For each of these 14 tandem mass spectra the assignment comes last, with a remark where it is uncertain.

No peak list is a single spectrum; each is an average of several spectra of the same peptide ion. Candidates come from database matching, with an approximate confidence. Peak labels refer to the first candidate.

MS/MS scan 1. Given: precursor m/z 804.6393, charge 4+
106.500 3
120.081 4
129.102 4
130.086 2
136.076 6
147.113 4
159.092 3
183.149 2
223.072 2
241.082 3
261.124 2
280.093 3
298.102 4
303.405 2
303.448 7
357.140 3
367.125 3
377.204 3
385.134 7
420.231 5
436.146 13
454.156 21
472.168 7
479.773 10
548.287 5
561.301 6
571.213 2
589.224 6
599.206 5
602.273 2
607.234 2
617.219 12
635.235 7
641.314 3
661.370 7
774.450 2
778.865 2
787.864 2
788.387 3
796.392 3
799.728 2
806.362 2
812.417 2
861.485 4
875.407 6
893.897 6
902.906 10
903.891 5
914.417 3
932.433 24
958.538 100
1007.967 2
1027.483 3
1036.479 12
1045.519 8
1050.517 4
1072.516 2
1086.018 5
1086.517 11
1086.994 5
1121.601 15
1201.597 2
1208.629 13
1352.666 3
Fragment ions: 147.11 -> y1, 377.20 -> y3, 641.31 -> y5, 788.39 -> y6, 875.41 -> y7, 932.43 -> y8, 1045.52 -> y9, 1201.60 -> y11, 902.91 -> b15++, 602.27 -> b15+++, 1007.97 -> b17++, 1036.48 -> b18++, 1086.02 -> b19++, 129.10 -> y1-H2O, 130.09 -> y1-NH3, 914.42 -> y8-H2O, 1050.52 -> b9-NH3, 893.90 -> b15-H2O++, 1072.52 -> p+++, 120.08 -> imm F, 136.08 -> imm Y, 1086.52 -> b19++ 13C
Best candidate: MGGFNLKYRYEEDNSPLGVIGSFTYTEK
Estimated confidence: 90%
Alternatives: none found
Intensity explained: 29%; Backbone bonds with an ion: 10 of 27; Order not fixed by the main ion series: M1-S15, P16-L17, T24-Y25, T26-E27

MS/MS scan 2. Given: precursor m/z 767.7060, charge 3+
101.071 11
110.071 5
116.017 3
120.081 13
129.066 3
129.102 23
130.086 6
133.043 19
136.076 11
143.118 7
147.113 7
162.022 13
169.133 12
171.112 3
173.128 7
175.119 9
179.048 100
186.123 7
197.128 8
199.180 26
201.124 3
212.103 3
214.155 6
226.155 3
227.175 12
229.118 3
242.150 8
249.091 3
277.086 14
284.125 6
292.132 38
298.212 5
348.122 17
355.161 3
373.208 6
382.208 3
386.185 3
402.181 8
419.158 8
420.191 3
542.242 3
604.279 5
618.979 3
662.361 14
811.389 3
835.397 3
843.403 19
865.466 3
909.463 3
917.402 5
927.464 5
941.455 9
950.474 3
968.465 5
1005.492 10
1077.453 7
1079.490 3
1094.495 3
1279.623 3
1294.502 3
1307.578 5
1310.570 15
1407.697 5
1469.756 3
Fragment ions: 179.05 -> y1, 292.13 -> y2, 420.19 -> y3, 277.09 -> b2, 348.12 -> b3, 419.16 -> b4, 604.28 -> b6, 917.40 -> b9, 843.40 -> b16++, 941.46 -> b18++, 1005.49 -> b19++, 402.18 -> y3-H2O, 284.13 -> b3-CH4SO, 355.16 -> b4-CH4SO, 249.09 -> a2, 129.07 -> internal AG, 169.13 -> internal PV-CO, 186.12 -> internal GK, 197.13 -> internal PV, 212.10 -> internal PN, 214.16 -> internal QI-CO, 226.16 -> internal KP, 242.15 -> internal QI, 382.21 -> internal GPVQ, 101.07 -> imm Q, 133.04 -> imm C(cam)
Best candidate: M[Oxidation]EAAGKPTN[Deamidated]KPNLVC[Carbamidomethyl]GPVQIC[Carbamidomethyl]
Estimated confidence: 85%
Alternatives: M[Oxidation]EAAGKPTNKPN[Deamidated]LVC[Carbamidomethyl]GPVQIC[Carbamidomethyl] (5%)
The doubt is over which residue is modified.
Intensity explained: 56%; Backbone bonds with an ion: 9 of 20; Order not fixed by the main ion series: M1-E2, G5-K6, P7-N9, K10-G16, P17-V18

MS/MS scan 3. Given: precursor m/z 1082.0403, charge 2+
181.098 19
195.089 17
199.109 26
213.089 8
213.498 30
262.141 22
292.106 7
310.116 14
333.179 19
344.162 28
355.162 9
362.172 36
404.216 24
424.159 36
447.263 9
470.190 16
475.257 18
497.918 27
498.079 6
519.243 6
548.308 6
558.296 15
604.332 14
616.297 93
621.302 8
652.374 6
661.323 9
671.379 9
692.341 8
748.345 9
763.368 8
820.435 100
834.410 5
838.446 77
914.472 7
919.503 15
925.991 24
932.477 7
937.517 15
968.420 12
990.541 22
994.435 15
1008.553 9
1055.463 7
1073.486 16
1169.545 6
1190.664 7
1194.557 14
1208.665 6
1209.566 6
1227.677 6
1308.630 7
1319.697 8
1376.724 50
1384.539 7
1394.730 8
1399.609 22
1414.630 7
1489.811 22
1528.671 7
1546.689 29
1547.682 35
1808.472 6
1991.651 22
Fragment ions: 604.33 -> y6, 838.45 -> y8, 937.52 -> y9, 1008.55 -> y10, 820.44 -> y8-H2O, 919.50 -> y9-H2O, 990.54 -> y10-H2O, 1190.66 -> y12-H3PO4, 1319.70 -> y13-H3PO4, 1399.61 -> y13-H2O, 1376.72 -> y14-H3PO4, 1489.81 -> y15-H3PO4, 925.99 -> y18-H3PO4++, 558.30 -> b5-H2O, 671.38 -> b6-H2O, 1227.68 -> b12-H3PO4, 1073.49 -> p-NH3++, 344.16 -> internal PTY-H2O, 362.17 -> internal PTY, 475.26 -> internal PTYL, 621.30 -> internal PHGTVE, 661.32 -> internal PTYLGE
Best candidate: LTPTYLGES[Phospho]IAVPHGTVEAK
Estimated confidence: 70%
Alternatives: LTPT[Phospho]YLGESIAVPHGTVEAK (15%)
The doubt is over which residue is modified.

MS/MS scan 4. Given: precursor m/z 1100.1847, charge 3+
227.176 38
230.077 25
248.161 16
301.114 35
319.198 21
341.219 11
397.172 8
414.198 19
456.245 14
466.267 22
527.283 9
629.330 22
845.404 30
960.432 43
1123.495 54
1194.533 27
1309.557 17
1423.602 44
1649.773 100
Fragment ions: 248.16 -> y2, 319.20 -> y3, 466.27 -> y4, 629.33 -> y5, 845.40 -> y7, 960.43 -> y8, 1123.50 -> y9, 1194.53 -> y10, 1309.56 -> y11, 1423.60 -> y12, 1649.77 -> b14, 414.20 -> y7-H2O++, 227.18 -> internal LI, 230.08 -> internal ND, 301.11 -> internal NDA, 341.22 -> internal LIN, 456.25 -> internal LIND
Best candidate: M[Oxidation]AGASIQWLRDEM[Oxidation]KLINDAYDSEYFATK
Estimated confidence: 85%
Alternatives: none found
Intensity explained: 97%; Backbone bonds with an ion: 11 of 27; Order not fixed by the main ion series: M1-K14, S22-E23, T27-K28

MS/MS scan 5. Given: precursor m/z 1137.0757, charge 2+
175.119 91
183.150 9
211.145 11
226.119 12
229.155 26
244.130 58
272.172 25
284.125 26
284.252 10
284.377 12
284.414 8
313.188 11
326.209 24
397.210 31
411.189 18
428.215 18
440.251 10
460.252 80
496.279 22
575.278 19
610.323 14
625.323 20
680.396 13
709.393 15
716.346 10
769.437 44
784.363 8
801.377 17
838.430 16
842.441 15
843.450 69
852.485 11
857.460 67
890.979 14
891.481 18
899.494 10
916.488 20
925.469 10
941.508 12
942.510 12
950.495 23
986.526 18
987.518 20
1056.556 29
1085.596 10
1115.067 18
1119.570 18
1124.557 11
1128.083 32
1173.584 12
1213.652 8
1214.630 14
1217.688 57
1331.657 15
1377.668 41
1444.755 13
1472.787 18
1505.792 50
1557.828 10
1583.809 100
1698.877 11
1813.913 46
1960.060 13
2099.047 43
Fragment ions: 175.12 -> y1, 460.25 -> y4, 575.28 -> y5, 801.38 -> y7, 1173.58 -> y11, 1331.66 -> y13, 1444.76 -> y14, 1557.83 -> y15, 857.46 -> y16++, 950.50 -> y18++, 716.35 -> b6, 942.51 -> b8, 1472.79 -> b14, 1698.88 -> b16, 1813.91 -> b17, 2099.05 -> b20, 784.36 -> y7-NH3, 941.51 -> y18-H2O++, 925.47 -> b8-NH3, 1128.08 -> p-H2O++
Best candidate: MIEADRLISAGTTLPEDVADR
Estimated confidence: 99%
Alternatives: none found
Intensity explained: 35%; Backbone bonds with an ion: 10 of 20; Order not fixed by the main ion series: M1-E3, A4-D5, S9-A10, G11-L14, P15-E16, V18-D20

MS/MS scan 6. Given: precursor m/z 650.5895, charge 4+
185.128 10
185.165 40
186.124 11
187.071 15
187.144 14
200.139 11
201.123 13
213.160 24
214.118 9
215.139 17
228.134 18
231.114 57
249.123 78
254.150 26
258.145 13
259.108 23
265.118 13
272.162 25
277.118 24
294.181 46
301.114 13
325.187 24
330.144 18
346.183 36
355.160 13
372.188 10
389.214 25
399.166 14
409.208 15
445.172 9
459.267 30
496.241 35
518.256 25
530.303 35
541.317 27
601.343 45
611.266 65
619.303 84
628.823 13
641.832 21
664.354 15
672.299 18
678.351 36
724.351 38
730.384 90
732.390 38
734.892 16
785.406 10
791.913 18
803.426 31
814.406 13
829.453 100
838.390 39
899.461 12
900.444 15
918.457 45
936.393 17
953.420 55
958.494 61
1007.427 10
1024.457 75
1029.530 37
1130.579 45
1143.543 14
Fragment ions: 389.21 -> y3, 518.26 -> y4, 619.30 -> y5, 732.39 -> y6, 803.43 -> y7, 918.46 -> y8, 213.16 -> b2, 372.19 -> b6++, 814.41 -> b7, 678.35 -> b13++, 734.89 -> b14++, 791.91 -> b15++, 258.15 -> y2-NH3, 785.41 -> y7-H2O, 900.44 -> y8-H2O, 185.17 -> a2
Best candidate: LVYEHTAKGDVAALNVDALTENQK
Estimated confidence: 99%
Alternatives: none found
Intensity explained: 23%; Backbone bonds with an ion: 12 of 23; Order not fixed by the main ion series: L1-V2, Y3-T6, K8-A13, N22-K24

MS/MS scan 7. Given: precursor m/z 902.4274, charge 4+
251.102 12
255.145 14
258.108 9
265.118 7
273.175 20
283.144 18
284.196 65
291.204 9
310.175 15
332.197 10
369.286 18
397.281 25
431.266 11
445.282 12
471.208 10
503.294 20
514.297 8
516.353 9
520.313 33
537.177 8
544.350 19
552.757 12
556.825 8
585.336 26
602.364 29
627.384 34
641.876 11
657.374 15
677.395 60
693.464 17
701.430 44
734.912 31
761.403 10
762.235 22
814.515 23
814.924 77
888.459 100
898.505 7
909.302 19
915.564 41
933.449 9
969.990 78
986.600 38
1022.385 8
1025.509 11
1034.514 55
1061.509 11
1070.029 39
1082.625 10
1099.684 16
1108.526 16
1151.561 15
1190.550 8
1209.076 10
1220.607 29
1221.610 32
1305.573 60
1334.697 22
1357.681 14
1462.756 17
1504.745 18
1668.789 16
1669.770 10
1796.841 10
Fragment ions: 514.30 -> y4, 627.38 -> y5, 898.51 -> y7, 556.83 -> y9++, 585.34 -> y10++, 641.88 -> y11++, 677.40 -> y12++, 734.91 -> y13++, 814.92 -> y14++, 888.46 -> y15++, 969.99 -> y16++, 1034.51 -> y17++, 1070.03 -> y18++, 1151.56 -> y19++, 1209.08 -> y20++, 284.20 -> b3, 397.28 -> b4, 544.35 -> b5, 761.40 -> b7, 933.45 -> b9, 1061.51 -> b10, 1190.55 -> b11, 1305.57 -> b12, 255.15 -> y2-NH3, 1025.51 -> y17-H2O++, 369.29 -> a4, 516.35 -> a5, 258.11 -> internal QE, 332.20 -> internal ALF, 431.27 -> internal VALF
Best candidate: LVALFGC[Carbamidomethyl]GDQEDYAEYFC[Carbamidomethyl]DALGTIRDIIEPR
Estimated confidence: 99%
Alternatives: none found
Intensity explained: 57%; Backbone bonds with an ion: 21 of 30; Order not fixed by the main ion series: L1-A3, G6-C7, G8-D9, T23-I24, R25-D26, I28-R31

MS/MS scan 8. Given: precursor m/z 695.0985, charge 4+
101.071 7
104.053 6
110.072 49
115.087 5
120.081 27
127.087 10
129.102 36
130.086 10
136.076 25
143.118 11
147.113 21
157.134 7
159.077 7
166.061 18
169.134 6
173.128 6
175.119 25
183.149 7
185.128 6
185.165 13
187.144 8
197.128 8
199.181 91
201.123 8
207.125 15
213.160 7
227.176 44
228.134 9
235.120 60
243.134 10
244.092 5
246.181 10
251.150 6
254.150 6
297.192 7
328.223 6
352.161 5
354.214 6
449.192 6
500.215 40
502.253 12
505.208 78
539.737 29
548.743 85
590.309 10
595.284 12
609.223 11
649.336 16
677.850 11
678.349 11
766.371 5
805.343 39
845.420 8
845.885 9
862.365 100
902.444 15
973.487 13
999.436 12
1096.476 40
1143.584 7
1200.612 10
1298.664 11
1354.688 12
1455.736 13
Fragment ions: 175.12 -> y1, 449.19 -> y4, 609.22 -> y5, 805.34 -> y7, 862.37 -> y8, 500.22 -> y9++, 1096.48 -> y10, 548.74 -> y10++, 845.89 -> y16++, 227.18 -> b2, 328.22 -> b3, 199.18 -> a2, 157.13 -> internal LA-CO, 159.08 -> internal TG, 169.13 -> internal PV-CO, 185.13 -> internal LA, 197.13 -> internal PV, 207.13 -> internal PH-CO, 228.13 -> internal GGL, 235.12 -> internal PH, 251.15 -> internal HI, 254.15 -> internal GPV, 110.07 -> imm H
Best candidate: LLTGPGGLAGHIGHTLADPHGPVC[Carbamidomethyl]GC[Carbamidomethyl]GR
Estimated confidence: 90%
Alternatives: none found
Intensity explained: 55%; Backbone bonds with an ion: 10 of 27; Order not fixed by the main ion series: G4-I12, G13-D18, P22-V23, G25-G27

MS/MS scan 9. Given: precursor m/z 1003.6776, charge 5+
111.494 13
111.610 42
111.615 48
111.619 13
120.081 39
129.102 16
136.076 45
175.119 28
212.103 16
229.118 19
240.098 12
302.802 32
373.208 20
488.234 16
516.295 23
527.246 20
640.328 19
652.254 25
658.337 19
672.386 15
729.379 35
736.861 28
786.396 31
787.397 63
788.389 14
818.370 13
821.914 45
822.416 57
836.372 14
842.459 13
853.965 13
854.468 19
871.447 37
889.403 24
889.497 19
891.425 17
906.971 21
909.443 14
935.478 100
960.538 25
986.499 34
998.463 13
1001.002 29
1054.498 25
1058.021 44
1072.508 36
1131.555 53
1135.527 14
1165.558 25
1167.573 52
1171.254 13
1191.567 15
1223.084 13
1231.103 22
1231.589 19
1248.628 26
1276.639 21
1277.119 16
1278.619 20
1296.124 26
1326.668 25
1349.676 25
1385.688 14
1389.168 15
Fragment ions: 175.12 -> y1, 736.86 -> y13++, 786.40 -> y14++, 821.91 -> y15++, 871.45 -> y16++, 906.97 -> y17++, 935.48 -> y18++, 1001.00 -> y19++, 1058.02 -> y20++, 1131.56 -> y21++, 1231.10 -> y23++, 822.42 -> b7, 909.44 -> b8, 1072.51 -> b9, 1054.50 -> b9-H2O, 212.10 -> internal PN, 229.12 -> internal VE, 120.08 -> imm F, 136.08 -> imm Y, 1231.59 -> y23++ 13C
Best candidate: LNHNETLSYPNTYDQTLYASVEQAFNMGAVAVGATIYFGSEESRR
Estimated confidence: 90%
Alternatives: none found
Intensity explained: 42%; Backbone bonds with an ion: 14 of 44; Order not fixed by the main ion series: L1-L7, P10-E22, Q23-A24, G33-R44

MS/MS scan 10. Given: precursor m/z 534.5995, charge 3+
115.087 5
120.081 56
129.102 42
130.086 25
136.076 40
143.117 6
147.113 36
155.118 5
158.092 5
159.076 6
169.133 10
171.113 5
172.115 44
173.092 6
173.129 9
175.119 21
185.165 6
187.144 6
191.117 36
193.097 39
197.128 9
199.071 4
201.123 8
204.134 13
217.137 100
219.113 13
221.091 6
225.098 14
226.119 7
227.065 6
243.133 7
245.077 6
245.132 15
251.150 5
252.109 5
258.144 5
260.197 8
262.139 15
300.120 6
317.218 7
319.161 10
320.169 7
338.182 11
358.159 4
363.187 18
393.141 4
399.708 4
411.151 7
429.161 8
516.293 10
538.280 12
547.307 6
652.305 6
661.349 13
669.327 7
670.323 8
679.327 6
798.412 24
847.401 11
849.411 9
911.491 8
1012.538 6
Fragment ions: 147.11 -> y1, 262.14 -> y2, 363.19 -> y3, 547.31 -> y5, 661.35 -> y6, 798.41 -> y7, 399.71 -> y7++, 911.49 -> y8, 1012.54 -> y9, 679.33 -> y12++, 245.13 -> b2, 129.10 -> y1-H2O, 130.09 -> y1-NH3, 173.09 -> y3-H2O++, 670.32 -> y12-H2O++, 217.14 -> a2, 358.16 -> internal LED
Best candidate: MLEDTTIHNAITDK
Estimated confidence: 99%
Alternatives: none found
Intensity explained: 39%; Backbone bonds with an ion: 9 of 13; Order not fixed by the main ion series: M1-L2, E3-T5, A10-I11

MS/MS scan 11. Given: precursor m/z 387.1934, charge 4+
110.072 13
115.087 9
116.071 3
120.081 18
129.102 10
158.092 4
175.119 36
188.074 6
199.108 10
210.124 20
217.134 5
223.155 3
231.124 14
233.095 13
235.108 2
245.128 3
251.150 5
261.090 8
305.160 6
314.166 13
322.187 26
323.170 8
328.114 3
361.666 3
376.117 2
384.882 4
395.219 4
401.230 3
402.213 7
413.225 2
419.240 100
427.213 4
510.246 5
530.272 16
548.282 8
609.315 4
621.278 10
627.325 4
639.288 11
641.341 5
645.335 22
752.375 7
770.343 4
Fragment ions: 175.12 -> y1, 322.19 -> y2, 419.24 -> y3, 210.12 -> y3++, 548.28 -> y4, 645.34 -> y5, 323.17 -> y5++, 261.09 -> b2, 376.12 -> b3, 158.09 -> y1-NH3, 305.16 -> y2-NH3, 401.23 -> y3-H2O, 402.21 -> y3-NH3, 530.27 -> y4-H2O, 627.33 -> y5-H2O, 314.17 -> y5-H2O++, 233.10 -> a2, 217.13 -> internal PF-CO, 223.16 -> internal HL-CO, 245.13 -> internal PF, 251.15 -> internal HL, 413.23 -> internal FKH, 110.07 -> imm H, 120.08 -> imm F
Best candidate: MEN[Deamidated]FKHLPEPFR
Estimated confidence: 99%
Alternatives: none found
Intensity explained: 74%; Backbone bonds with an ion: 7 of 11; Order not fixed by the main ion series: M1-E2, F4-L7

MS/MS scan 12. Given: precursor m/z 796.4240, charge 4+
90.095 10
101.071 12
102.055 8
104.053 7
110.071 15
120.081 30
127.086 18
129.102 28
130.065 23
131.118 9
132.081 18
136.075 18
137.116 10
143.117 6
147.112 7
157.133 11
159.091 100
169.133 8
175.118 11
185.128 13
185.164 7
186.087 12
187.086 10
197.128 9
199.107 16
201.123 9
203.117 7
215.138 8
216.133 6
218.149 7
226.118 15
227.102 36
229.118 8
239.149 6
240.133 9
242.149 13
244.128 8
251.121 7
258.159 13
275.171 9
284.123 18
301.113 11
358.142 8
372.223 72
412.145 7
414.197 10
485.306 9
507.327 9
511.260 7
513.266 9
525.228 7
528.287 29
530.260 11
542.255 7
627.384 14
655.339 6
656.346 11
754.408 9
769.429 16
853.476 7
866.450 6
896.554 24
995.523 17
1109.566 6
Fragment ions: 147.11 -> y1, 218.15 -> y2, 275.17 -> y3, 372.22 -> y4, 485.31 -> y5, 896.55 -> y9, 242.15 -> b2, 542.26 -> b5, 655.34 -> b6, 754.41 -> b7, 853.48 -> b8, 129.10 -> y1-H2O, 201.12 -> y2-NH3, 525.23 -> b5-NH3, 226.12 -> internal PGA, 284.12 -> internal GPE, 301.11 -> internal NAD, 358.14 -> internal PEM, 414.20 -> internal NADL, 101.07 -> imm Q, 102.06 -> imm E, 104.05 -> imm M, 120.08 -> imm F, 159.09 -> imm W
Best candidate: LQNADLVVWVGPEMEAFMQKPVSKLPGAK
Estimated confidence: 90%
Alternatives: none found
Intensity explained: 48%; Backbone bonds with an ion: 11 of 28; Order not fixed by the main ion series: L1-Q2, N3-D5, W9-K20, P21-K24

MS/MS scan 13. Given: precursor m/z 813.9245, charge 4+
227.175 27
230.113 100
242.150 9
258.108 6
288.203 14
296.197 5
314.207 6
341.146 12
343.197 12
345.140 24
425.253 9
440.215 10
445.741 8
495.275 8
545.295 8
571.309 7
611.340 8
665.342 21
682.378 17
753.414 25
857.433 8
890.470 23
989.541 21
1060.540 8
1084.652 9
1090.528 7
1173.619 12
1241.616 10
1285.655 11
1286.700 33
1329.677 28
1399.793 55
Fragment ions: 288.20 -> y2, 611.34 -> y4, 682.38 -> y5, 753.41 -> y6, 890.47 -> y7, 445.74 -> y7++, 989.54 -> y8, 495.28 -> y8++, 1329.68 -> y12, 665.34 -> y12++, 227.18 -> b2, 314.21 -> b3, 571.31 -> b5, 296.20 -> b3-H2O, 230.11 -> internal EQ-CO, 242.15 -> internal QL, 258.11 -> internal EQ, 341.15 -> internal PGGE, 345.14 -> internal SEQ, 440.22 -> internal PGGEV
Best candidate: LLSEQLGEGEIELRNELPGGEVHAAWHLR
Estimated confidence: 90%
Alternatives: none found
Intensity explained: 68%; Backbone bonds with an ion: 10 of 28; Order not fixed by the main ion series: E4-Q5, L6-L17, P18-E21, W26-H27, L28-R29

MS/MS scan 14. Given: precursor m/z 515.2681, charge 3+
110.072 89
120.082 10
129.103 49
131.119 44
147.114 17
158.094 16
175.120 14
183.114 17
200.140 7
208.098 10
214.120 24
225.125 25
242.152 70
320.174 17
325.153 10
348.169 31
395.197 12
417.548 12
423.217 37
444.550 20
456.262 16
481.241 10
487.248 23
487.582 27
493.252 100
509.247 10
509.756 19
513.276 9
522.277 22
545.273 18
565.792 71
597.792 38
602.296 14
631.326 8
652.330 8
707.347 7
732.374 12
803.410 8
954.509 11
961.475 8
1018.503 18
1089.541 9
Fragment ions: 147.11 -> y1, 395.20 -> y3, 631.33 -> y5, 732.37 -> y6, 803.41 -> y7, 961.48 -> y9, 481.24 -> y9++, 1018.50 -> y10, 509.76 -> y10++, 1089.54 -> y11, 545.27 -> y11++, 602.30 -> y12++, 242.15 -> b2, 129.10 -> y1-H2O, 954.51 -> y10-CH4SO, 513.28 -> y11-CH4SO++, 707.35 -> y14-NH3++, 225.13 -> b2-NH3, 110.07 -> imm H
Best candidate: LQVNAGGTATHVTM[Oxidation]K
Estimated confidence: 99%
Alternatives: none found
Intensity explained: 41%; Backbone bonds with an ion: 10 of 14; Order not fixed by the main ion series: L1-Q2, G7-T8, H11-V12, T13-M14

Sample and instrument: Material from Escherichia coli was analysed. Precursors were fragmented using HCD.